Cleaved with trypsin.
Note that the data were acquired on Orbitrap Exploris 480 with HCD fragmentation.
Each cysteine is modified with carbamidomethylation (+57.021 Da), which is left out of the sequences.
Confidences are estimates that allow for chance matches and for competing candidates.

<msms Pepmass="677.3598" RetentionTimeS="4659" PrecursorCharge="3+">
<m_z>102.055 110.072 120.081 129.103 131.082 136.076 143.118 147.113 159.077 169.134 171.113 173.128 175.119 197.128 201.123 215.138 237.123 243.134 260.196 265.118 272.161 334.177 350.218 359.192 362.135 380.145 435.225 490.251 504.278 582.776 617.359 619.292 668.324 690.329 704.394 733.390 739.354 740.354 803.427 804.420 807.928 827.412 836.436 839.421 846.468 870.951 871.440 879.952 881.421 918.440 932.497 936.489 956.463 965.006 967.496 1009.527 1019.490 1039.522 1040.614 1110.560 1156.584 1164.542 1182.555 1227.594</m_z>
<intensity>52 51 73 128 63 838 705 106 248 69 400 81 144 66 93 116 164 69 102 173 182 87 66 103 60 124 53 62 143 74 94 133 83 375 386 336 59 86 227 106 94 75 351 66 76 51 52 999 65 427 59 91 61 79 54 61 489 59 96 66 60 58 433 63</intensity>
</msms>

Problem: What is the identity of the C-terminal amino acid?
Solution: That is arginine (R).

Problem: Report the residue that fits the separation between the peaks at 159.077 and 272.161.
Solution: The gap amounts to 113.084; the matching residue is leucine or isoleucine (L/I) at residue mass 113.084.

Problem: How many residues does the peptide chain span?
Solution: The peptide has 20 residues.

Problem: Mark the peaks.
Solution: 175.119: y1 +R, 504.278: y4 +SLE, 617.359: y5 +L, 704.394: y6 +S, 932.497: y8 +EV, 807.928: y15++, 836.436: y16++ +G, 879.952: y17++ +S, 936.489: y18++ +L, 965.006: y19++ +G, 159.077: b2 +TG, 272.161: b3 +L, 359.192: b4 +S, 1227.594: b13, 870.951: y17-H2O++, 871.440: y17-NH3++, 131.082: a2, 102.055: imm. E

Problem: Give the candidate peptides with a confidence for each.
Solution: TGLSGGSRPVADEVSLSLER
Chance of being right: 90%
Apparently also in the isolation window: AVYTDIAEDDLK, 2+, precursor 676.83. Ions: 147.113: y1, 171.113: b2, 260.196: y2, 334.177: b3, 435.225: b4, 490.251: y4, 619.292: y5, 690.329: y6, 918.440: y8, 1019.490: y9, 1182.555: y10